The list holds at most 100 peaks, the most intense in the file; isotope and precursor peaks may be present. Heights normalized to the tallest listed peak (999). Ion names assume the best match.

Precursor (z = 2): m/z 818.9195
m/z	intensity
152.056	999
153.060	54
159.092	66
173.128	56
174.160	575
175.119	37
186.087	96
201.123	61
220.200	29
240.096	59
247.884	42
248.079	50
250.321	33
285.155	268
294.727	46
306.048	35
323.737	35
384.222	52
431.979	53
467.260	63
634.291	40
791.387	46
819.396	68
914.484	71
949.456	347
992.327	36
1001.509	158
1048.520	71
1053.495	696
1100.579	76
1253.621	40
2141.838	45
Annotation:
1053.495,y(9)
285.155,b(3)
186.087,b(2)
467.260,b(5)-H2O
384.222,b(4)
1253.621,y(11)
Best hit: NAVVTVPAYFNDAQK (0.90)
Mods: none
Calculated monoisotopic mass: 1635.8257 Da
Precursor error: -0.7 ppm
Share of listed intensity explained: 28%
Bonds covered: 4 of 14
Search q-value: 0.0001
Observed mass: 1635.824 Da
Order not shown by the fragments: N1-A2, T5-V6, P7-K15

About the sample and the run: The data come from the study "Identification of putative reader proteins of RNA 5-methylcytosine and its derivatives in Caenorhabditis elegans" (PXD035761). The sample was taken from Caenorhabditis elegans. Sample conditions: material: whole worm lysate, RNA bait pulldown; time: gravid adult; medium: NGM plates with E. coli HB101. The enzyme used for digestion was trypsin. Instrument = Q Exactive. Processing: isotope clusters collapsed and converted to charge 1; other peaks left as measured.